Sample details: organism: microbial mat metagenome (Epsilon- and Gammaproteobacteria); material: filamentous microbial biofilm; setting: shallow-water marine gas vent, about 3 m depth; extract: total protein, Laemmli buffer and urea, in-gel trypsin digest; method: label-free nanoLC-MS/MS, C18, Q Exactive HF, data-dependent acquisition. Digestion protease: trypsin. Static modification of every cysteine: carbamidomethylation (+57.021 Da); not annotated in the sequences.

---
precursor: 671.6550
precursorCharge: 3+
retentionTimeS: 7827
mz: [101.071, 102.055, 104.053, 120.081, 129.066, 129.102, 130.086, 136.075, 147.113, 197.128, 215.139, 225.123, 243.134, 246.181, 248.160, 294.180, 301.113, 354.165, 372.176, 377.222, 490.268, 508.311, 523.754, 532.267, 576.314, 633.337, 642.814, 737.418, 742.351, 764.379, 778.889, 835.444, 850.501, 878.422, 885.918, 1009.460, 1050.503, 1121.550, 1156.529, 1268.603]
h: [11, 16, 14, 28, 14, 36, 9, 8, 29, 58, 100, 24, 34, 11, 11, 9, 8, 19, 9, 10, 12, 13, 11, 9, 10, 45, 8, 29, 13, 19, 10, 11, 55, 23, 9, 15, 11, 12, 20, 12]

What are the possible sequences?
EIELEDKFMNMGAQMVK
Reliability: very strong, 99%

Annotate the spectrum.
215.139: a2
633.337: y6
129.102: y1-H2O
243.134: b2
147.113: y1
120.081: immonium F
225.123: b2-H2O
878.422: y8
1156.529: y10
354.165: b3-H2O
764.379: y7
102.055: a1
1009.460: y9
104.053: immonium M
129.066: internal-GA
246.181: y2
101.071: immonium Q
576.314: y5
377.222: y3
130.086: y1-NH3
372.176: b3
885.918: y15 2+
642.814: y11 2+

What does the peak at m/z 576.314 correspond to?
The ion at m/z 576.314 is y5, corresponding to the last 5 residues (AQMVK), charge 1+.

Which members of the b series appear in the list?
b2 and b3.

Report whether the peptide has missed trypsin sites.
The number of missed sites is 1: after K7.

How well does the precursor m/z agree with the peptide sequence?
Taking 671.6545 as the calculated m/z, the error equals +0.7 ppm.